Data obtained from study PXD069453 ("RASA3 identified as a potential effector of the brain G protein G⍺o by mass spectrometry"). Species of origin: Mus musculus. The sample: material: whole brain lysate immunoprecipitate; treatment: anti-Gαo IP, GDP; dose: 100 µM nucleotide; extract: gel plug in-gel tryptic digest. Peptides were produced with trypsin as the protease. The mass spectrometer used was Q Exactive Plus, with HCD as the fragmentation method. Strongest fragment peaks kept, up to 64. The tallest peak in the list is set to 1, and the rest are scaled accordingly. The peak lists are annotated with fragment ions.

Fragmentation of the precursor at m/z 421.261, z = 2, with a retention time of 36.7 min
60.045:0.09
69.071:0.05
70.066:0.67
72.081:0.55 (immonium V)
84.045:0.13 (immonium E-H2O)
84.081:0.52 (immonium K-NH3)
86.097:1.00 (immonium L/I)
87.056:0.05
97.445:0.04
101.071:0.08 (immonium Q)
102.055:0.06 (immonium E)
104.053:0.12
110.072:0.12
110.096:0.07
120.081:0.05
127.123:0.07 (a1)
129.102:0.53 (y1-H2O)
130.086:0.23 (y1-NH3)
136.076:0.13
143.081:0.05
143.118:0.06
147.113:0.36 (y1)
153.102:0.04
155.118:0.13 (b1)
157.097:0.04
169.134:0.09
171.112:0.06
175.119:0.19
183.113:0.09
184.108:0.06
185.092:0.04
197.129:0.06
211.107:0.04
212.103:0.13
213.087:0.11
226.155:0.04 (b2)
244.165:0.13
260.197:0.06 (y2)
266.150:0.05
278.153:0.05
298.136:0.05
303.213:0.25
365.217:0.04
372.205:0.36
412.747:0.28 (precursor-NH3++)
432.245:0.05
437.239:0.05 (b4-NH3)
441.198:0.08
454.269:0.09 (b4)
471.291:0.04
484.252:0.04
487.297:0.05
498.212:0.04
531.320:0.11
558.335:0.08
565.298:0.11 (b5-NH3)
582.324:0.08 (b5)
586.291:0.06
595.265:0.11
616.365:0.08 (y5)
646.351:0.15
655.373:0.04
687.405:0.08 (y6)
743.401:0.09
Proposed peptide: [Delta:H(2)C(2)]-KAVEQLK
Estimated probability: 0.90
Modified residues: an acetaldehyde adduct on the N-terminus
Theoretical neutral mass: 840.5069 Da
Share of listed intensity explained: 51%
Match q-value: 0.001
Protein's organism: Mus musculus
Observed mass: 840.507 Da
Residues the ladder does not order: V3-E4